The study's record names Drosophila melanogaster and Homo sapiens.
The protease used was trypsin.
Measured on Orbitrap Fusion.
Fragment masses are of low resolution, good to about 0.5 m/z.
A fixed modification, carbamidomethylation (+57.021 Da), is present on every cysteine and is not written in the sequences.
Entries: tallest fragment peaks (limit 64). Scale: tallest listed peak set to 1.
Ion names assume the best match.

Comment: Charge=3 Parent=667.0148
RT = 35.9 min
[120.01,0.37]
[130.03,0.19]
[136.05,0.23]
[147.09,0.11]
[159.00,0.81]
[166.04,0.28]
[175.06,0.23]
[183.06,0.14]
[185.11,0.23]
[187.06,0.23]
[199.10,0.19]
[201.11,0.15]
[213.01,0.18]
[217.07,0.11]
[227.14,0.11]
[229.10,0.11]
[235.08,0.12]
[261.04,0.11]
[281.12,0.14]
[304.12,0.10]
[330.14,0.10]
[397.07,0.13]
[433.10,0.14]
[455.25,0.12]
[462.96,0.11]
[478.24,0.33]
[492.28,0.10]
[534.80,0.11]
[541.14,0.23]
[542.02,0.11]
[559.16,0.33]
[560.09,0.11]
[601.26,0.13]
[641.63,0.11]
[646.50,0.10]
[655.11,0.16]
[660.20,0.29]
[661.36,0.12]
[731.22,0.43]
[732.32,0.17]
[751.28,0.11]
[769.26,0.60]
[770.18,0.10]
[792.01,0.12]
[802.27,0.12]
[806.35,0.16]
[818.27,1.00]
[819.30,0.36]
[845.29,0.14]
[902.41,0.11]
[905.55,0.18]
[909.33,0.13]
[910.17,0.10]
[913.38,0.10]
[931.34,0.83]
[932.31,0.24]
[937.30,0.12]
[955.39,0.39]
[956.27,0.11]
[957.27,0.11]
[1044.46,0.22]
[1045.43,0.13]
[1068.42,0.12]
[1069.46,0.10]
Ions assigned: {"y1 +R": 175.06, "y2 +E": 304.12, "y3 +E": 433.10, "y3^2+": 217.07, "y5 +NL": 660.20, "y6 +A": 731.22, "y7 +S": 818.27, "y8 +L": 931.34, "y9 +I": 1044.46, "b5": 559.16, "b7 +PL": 769.26, "b8 +W": 955.39, "b8^2+": 478.24, "b9 +I": 1068.42, "b9^2+": 534.80, "b5-18": 541.14, "b7-18": 751.28, "b8-18": 937.30, "b16^2+ or y8-18": 913.38, "immonium W": 159.00, "b5 M+1": 560.09, "y5 M+1": 661.36, "y6 M+1": 732.32, "b7 M+1": 770.18, "y7 M+1": 819.30, "y8 M+1": 932.31, "b8 M+1": 956.27, "y9 M+1": 1045.43, "b9 M+1": 1069.46}
First choice: CPTSIPLWILSANLEER (confidence 0.99)
Modified residues: only the fixed ones
Formula: C89H143N23O27S
Monoisotopic mass: 1998.0244 Da
Error: -0.9 ppm
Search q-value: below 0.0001
Protein match: Pre-mRNA-processing factor 6 (Prp6, Q9VVU6)
Residues: 729-745
Species: Drosophila melanogaster
Observed mass: 1998.023 Da
Residues the ladder does not order: C1-I5, P6-L7, N13-L14